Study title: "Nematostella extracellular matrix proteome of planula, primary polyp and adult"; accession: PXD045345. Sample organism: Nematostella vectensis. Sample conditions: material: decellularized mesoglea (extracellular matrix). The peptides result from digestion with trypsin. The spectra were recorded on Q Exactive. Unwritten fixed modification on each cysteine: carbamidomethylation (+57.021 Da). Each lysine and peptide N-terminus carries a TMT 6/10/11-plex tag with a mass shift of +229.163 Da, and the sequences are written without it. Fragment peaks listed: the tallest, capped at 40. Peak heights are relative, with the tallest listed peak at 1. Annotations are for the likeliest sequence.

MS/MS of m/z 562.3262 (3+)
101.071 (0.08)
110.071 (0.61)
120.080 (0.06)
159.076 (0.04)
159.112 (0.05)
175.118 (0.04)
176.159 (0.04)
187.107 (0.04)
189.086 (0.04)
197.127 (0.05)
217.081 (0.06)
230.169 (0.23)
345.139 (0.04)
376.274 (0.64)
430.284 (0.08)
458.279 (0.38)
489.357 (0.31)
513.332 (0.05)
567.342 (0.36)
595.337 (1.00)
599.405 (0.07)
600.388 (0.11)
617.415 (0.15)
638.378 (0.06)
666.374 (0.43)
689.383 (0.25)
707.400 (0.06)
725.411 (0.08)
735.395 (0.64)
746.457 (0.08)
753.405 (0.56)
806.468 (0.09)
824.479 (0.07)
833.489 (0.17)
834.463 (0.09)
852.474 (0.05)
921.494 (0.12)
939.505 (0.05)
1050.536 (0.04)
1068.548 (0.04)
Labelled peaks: y1 = 376.274 | y2 = 489.357 | y3 = 617.415 | y4 = 746.457 | y5 = 833.489 | b2 = 458.279 | b3 = 595.337 | b4 = 666.374 | b5 = 753.405 | b6 = 852.474 | b7 = 939.505 | b8 = 1068.548 | y3-H2O = 599.405 | y3-NH3 = 600.388 | b5-H2O = 735.395 | b6-H2O = 834.463 | b7-H2O = 921.494 | b8-H2O = 1050.536 | a2 = 430.284 | a3 = 567.342 | a4 = 638.378 | a5 = 725.411 | a6 = 824.479 | internal AS = 159.076 | internal SV-CO = 159.112 | internal SV = 187.107 | internal SE-CO = 189.086 | internal SE = 217.081 | internal SEQ = 345.139 | immonium Q = 101.071 | immonium H = 110.071 | tag ion = 230.169
Plausible peptides: {"DIHASVSEQIK": 0.99}
Calculated mass: 1683.9561 Da; Share of listed intensity explained: 91%; Bonds covered: 9 of 10; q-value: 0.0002; Species: Nematostella vectensis; Observed mass: 1683.957 Da; Order not shown by the fragments: D1-I2